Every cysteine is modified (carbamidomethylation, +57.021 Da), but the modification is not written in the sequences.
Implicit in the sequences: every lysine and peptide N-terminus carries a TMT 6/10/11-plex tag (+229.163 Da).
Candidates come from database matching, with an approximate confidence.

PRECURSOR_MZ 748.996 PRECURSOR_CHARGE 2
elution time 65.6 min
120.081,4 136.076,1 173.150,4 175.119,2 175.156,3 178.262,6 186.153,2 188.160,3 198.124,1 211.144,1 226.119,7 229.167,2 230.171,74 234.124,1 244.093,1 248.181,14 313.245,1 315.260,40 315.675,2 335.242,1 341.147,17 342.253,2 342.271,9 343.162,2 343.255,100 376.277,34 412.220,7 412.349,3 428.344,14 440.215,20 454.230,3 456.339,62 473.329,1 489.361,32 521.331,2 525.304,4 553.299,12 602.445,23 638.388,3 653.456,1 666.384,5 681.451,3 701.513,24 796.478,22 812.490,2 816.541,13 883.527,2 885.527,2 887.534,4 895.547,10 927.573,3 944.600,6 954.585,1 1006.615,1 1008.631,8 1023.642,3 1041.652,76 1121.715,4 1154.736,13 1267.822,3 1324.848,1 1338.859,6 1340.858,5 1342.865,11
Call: IIPQDVILK (confident)
Chemical formula: C65[13C]8H127N13[15N]2O17 | Intensity explained: 85% | Bond coverage: 8 of 8 | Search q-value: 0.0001 | Residues the ladder does not order: none
Peak identities: 376.277 -> y1, 489.361 -> y2, 602.445 -> y3, 701.513 -> y4, 816.541 -> y5, 944.600 -> y6, 1041.652 -> y7, 521.331 -> y7^2, 1154.736 -> y8, 343.255 -> b1, 456.339 -> b2, 681.451 -> b4, 796.478 -> b5, 895.547 -> b6, 1008.631 -> b7, 1121.715 -> b8, 927.573 -> y6-NH3, 1023.642 -> y7-H2O, 315.260 -> a1, 428.344 -> a2, 653.456 -> a4, 198.124 -> internal PQ-CO, 211.144 -> internal IP, 226.119 -> internal PQ, 244.093 -> internal QD, 341.147 -> internal PQD, 343.162 -> internal QDV, 440.215 -> internal PQDV, 454.230 -> internal IPQD, 553.299 -> internal PQDVI, 666.384 -> internal PQDVIL, 230.171 -> tag ion

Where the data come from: Sample: Cricetulus griseus. The sample: tmt channels: CHO-K1-IgG cells, CHL-YN-IgG cells, lung tissue (triplicates); fraction: 24. The peptides result from digestion with trypsin. Spectra from Orbitrap Fusion Lumos, fragmentation method HCD.